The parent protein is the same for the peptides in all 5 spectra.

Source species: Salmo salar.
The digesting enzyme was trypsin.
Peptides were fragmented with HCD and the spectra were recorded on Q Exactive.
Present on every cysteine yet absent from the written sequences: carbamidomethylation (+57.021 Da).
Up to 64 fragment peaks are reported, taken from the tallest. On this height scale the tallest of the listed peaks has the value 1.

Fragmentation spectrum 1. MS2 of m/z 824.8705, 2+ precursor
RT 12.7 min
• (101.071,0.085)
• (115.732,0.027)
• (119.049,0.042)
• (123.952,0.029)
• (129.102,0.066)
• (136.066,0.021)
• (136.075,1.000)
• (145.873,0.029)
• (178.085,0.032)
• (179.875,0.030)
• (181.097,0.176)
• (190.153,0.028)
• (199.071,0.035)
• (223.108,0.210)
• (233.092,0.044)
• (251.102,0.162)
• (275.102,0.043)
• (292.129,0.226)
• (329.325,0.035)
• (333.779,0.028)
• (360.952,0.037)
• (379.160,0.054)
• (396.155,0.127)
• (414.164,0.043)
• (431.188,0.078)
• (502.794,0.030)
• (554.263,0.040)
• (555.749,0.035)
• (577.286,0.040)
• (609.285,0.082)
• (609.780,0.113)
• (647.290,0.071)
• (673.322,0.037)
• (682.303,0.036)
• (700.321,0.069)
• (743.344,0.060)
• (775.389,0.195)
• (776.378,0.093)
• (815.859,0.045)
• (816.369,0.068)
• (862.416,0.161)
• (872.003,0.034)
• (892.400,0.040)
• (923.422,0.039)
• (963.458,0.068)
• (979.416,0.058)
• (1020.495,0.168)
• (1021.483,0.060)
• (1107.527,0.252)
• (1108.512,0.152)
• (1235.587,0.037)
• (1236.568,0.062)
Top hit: YSYQSGTSPTCNRK
Conf.: 0.99
Annotated peaks:
101.071: imm. Q
129.102: y1-H2O
136.075: imm. Y
223.108: a2
233.092: b2-H2O
251.102: b2
292.129: int. YQ
379.160: int. SYQ
396.155: b3-H2O
414.164: b3
554.263: y10++
577.286: y4
609.285: y11-H2O++
609.780: y11-NH3++
743.344: y13++
775.389: y6
815.859: p-H2O++
816.369: p-NH3++
862.416: y7
963.458: y8
1020.495: y9
1107.527: y10
1235.587: y11

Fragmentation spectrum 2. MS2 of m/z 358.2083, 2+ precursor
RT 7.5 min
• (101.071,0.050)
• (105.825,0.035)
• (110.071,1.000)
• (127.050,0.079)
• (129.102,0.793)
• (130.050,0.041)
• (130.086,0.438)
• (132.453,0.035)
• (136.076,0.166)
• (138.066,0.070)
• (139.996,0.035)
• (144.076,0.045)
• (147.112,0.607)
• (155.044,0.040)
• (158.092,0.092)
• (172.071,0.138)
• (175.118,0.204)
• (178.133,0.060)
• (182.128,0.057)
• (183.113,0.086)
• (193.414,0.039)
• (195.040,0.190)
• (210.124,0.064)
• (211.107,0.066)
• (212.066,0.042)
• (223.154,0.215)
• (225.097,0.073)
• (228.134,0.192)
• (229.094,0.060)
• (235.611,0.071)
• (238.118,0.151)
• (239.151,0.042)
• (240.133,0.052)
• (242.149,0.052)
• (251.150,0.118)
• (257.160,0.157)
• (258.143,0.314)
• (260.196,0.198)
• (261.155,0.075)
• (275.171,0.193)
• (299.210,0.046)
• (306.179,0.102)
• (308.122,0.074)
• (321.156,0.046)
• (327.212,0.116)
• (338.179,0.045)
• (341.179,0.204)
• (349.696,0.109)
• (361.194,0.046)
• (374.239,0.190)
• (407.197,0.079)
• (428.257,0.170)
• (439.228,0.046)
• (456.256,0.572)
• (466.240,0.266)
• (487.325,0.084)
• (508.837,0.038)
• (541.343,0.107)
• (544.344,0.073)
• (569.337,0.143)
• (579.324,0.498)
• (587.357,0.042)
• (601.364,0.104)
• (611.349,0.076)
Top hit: NGGLVQK
Conf.: 0.99
Annotated peaks:
101.071: imm. Q
129.102: y1-H2O
130.086: y1-NH3
144.076: a2
147.112: y1
155.044: b2-NH3
172.071: b2
212.066: b3-NH3
228.134: int. GGL
229.094: b3
257.160: y2-H2O
258.143: y2-NH3
275.171: y2
349.696: p-NH3++
374.239: y3
487.325: y4
544.344: y5
601.364: y6

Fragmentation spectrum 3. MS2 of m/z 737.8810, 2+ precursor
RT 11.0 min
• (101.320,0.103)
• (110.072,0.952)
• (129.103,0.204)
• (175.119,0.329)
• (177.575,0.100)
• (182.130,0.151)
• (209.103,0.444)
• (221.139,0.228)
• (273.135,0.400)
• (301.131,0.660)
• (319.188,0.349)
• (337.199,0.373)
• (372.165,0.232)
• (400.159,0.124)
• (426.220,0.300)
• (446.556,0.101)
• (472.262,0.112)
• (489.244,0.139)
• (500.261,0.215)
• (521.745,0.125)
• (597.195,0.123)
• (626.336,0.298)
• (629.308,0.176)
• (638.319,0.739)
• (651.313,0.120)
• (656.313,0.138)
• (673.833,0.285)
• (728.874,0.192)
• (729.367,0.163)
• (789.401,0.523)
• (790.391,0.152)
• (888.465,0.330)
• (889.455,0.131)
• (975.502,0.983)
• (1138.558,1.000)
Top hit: KAHYSVYTVHNR
Conf.: 0.99
Annotated peaks:
110.072: imm. H
175.119: y1
182.130: b2-H2O
209.103: int. AH
273.135: int. HY-CO
301.131: int. HY
319.188: b3-H2O
337.199: b3
372.165: int. AHY
426.220: y3
500.261: b4
626.336: y5
629.308: y10-H2O++
638.319: y10++
673.833: y11++
728.874: p-H2O++
729.367: p-NH3++
789.401: y6
888.465: y7
975.502: y8
1138.558: y9

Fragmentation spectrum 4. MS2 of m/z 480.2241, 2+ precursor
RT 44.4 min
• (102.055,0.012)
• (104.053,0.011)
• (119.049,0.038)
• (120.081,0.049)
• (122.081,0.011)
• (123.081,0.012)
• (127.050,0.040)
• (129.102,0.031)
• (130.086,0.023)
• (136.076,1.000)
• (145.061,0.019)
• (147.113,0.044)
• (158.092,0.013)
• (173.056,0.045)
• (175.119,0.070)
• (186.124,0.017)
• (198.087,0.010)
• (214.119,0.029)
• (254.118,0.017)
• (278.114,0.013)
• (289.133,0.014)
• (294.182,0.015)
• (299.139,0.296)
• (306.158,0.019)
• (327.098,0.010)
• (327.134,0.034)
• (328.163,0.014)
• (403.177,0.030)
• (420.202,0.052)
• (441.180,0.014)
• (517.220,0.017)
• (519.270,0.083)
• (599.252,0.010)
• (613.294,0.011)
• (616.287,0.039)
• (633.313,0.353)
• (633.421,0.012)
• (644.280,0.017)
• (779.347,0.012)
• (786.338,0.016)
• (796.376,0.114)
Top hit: YYNVNMR
Conf.: 0.99
Annotated peaks:
104.053: imm. M
136.076: imm. Y
158.092: y1-NH3
175.119: y1
186.124: int. NV-CO
214.119: int. NV
278.114: int. YN
289.133: y2-NH3
299.139: a2
306.158: y2
327.134: b2
328.163: int. NVN
403.177: y3-NH3
420.202: y3
441.180: b3
519.270: y4
616.287: y5-NH3
633.313: y5
779.347: y6-NH3
796.376: y6

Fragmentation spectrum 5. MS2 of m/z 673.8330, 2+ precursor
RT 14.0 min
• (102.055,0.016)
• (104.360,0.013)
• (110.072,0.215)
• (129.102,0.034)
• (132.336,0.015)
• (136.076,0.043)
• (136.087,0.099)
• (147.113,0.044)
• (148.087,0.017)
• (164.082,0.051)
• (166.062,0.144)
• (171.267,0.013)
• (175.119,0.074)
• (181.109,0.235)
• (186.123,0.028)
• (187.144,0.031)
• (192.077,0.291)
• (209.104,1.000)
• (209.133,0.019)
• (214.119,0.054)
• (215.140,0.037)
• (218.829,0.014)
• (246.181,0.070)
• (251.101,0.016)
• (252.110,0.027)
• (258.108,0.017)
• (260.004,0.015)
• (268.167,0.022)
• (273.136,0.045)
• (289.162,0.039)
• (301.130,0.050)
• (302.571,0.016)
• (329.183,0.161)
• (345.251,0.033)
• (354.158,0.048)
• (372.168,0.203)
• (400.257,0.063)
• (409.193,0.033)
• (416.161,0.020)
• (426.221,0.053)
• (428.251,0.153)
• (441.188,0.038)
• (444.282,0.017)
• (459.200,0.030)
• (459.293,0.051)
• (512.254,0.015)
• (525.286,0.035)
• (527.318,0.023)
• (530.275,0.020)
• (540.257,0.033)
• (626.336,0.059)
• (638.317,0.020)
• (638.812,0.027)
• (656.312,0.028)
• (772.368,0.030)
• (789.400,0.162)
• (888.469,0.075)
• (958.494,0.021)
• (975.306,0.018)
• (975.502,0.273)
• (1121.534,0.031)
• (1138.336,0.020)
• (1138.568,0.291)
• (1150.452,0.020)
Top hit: AHYSVYTVHNR
Conf.: 0.99
Annotated peaks:
110.072: imm. H
136.076: imm. Y
175.119: y1
181.109: a2
209.104: b2
251.101: int. YS
252.110: int. HN
273.136: int. HY-CO
289.162: y2
301.130: int. HY
354.158: b3-H2O
372.168: b3
409.193: y3-NH3
426.221: y3
441.188: b4-H2O
459.200: b4
525.286: y4
540.257: b5-H2O
626.336: y5
638.317: y10++
772.368: y6-NH3
789.400: y6
888.469: y7
975.502: y8
1121.534: y9-NH3
1138.568: y9

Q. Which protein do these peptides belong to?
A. Proteoglycan 4 isoform X1 (LOC106584136, A0A1S3PA95).

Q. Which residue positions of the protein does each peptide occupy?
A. NGGLVQK (632-638), YSYQSGTSPTCNRK (639-652), KAHYSVYTVHNR (652-663), AHYSVYTVHNR (653-663), YYNVNMR (714-720).

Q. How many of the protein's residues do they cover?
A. The coverage comes to 39 of 756 residues, or 5%.